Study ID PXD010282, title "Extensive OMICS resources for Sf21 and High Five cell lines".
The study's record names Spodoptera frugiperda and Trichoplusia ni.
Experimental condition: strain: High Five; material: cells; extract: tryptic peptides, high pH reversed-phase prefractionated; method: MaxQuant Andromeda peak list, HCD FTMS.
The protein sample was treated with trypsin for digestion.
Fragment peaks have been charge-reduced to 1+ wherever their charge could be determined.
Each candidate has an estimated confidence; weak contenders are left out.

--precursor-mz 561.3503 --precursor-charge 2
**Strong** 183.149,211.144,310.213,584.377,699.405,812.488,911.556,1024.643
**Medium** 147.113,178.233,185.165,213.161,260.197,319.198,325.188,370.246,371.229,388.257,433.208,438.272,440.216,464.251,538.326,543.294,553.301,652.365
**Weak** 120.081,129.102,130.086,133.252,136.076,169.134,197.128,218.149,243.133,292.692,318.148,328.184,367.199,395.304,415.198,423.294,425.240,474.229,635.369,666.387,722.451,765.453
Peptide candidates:
  PLVIDPVQIK (very strong, 99%)
Cleavages seen: 8 of 9; Species: Trichoplusia ni; Measured neutral mass: 1120.686 Da; Residues whose order the peaks leave open: P6-V7
Identified fragments: y1 147.113 | y2 260.197 | y3 388.257 | y5 584.377 | y5^2+ 292.692 | y6 699.405 | y7 812.488 | y8 911.556 | y9 1024.643 | b2 211.144 | b3 310.213 | b4 423.294 | b5 538.326 | y1-18 129.102 | y1-17 130.086 | y3-18 370.246 | y3-17 371.229 | a2 183.149 | a4 395.304 | internal PV-28 169.134 | internal LV-28 185.165 | internal PV 197.128 | internal LV 213.161 | internal PVQ 325.188 | internal VID 328.184 | internal VIDP 425.240 | internal PVQI 438.272 | internal DPVQ 440.216